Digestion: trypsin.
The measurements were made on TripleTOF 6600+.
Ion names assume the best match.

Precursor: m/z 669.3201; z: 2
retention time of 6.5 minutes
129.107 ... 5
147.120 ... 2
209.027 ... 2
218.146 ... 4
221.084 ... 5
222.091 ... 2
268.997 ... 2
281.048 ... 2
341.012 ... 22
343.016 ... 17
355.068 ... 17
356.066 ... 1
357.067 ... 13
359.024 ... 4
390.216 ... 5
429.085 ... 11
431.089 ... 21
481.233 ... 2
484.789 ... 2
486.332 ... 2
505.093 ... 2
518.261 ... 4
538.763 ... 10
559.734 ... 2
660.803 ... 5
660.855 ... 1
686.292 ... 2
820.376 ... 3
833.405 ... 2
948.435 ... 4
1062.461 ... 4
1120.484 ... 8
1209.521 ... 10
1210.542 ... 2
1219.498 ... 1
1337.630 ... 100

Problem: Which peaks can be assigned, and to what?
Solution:
- y2 +AK, 218.146
- y5 +QGD, 518.261
- y8 +SEV, 833.405
- y10 +ND, 1062.461
- y11 +F, 1209.521
- b3 +KFN, 390.216
- b7, 820.376
- b8 +Q, 948.435
- b10 +GD, 1120.484
- precursor-NH3++, 660.803
- precursor, 1337.630

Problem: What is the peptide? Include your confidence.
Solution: KFNDSEVQGDAK (confident, 99%)

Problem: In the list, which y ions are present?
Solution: y2, y5, y8, y10 and y11.

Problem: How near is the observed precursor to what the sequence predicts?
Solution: Error in ppm: -0.2 (calculated m/z 669.3202).